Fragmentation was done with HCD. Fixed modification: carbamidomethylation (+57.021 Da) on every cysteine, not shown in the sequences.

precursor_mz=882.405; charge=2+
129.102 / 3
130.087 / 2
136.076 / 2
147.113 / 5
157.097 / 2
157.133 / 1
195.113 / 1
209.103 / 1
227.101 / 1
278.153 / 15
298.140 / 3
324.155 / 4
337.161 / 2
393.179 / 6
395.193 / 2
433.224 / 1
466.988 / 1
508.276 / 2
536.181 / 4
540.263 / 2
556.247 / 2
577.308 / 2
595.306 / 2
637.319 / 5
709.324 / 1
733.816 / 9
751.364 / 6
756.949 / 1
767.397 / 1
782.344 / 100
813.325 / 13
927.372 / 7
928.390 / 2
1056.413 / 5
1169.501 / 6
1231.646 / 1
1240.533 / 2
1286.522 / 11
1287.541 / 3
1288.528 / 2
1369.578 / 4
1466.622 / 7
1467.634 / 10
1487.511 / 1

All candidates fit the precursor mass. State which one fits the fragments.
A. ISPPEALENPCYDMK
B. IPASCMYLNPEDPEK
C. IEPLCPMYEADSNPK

Answer: A, ISPPEALENPCYDMK. b and y ions matched to peaks: 14 for A, 1 for B and 1 for C.

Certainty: 99%
Annotation:
y1-H2O: 129.10
y1-NH3: 130.09
imm Y: 136.08
y1: 147.11
internal PP: 195.11
internal PE: 227.10
y2: 278.15
internal PEA: 298.14
internal PPE: 324.16
y3: 393.18
internal PPEA: 395.19
internal PPEAL: 508.28
internal PCYD: 536.18
internal PEALE: 540.26
y4: 556.25
b6: 595.31
internal PPEALE: 637.32
y12(2+): 733.82
y13(2+): 782.34
y6: 813.33
y7: 927.37
y8: 1056.41
y9: 1169.50
y10: 1240.53
y11: 1369.58
y12: 1466.62
y12 isotope: 1467.63